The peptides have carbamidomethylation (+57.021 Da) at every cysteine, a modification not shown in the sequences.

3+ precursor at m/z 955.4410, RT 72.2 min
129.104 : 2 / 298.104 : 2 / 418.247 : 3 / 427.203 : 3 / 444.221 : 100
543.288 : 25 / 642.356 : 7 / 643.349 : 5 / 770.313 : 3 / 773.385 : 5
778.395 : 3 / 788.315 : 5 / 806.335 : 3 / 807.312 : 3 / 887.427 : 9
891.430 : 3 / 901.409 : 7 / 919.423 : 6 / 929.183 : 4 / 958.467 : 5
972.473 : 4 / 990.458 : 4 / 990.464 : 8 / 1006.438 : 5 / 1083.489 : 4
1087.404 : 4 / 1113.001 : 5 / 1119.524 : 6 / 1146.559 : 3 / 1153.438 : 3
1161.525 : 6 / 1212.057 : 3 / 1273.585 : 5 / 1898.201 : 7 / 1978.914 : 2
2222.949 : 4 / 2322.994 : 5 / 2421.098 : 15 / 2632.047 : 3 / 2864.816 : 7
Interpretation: TTDCTGGILSIQTDQGEEANMVVPGDR [90%]
Mods: only the fixed ones
Chemical formula: C115H190N34O47S2
Monoisotopic mass: 2863.2964 Da
Mass error: +1.7 ppm
Backbone bonds with an ion: 11 of 26
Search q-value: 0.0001
Observed mass: 2863.301 Da
Ions assigned: 444.22 = y4, 543.29 = y5, 2421.10 = b23, 887.43 = y8, 901.41 = b9-H2O, 642.36 = y6, 919.42 = b9, 1119.52 = b11, 788.32 = b8-H2O, 1273.59 = y12, 773.39 = y7, 958.47 = y9, 1006.44 = b10, 2222.95 = b21, 806.34 = b8

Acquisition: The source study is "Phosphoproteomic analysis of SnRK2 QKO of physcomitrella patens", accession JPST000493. Phosphopeptide analysis by LC-MS/MS on a TripleTOF 5600; identification with Mascot and label-free quantification with Skyline. Sample details: organism: Physcomitrella patens. The protein sample was treated with trypsin for digestion. These spectra were measured on TripleTOF 5600.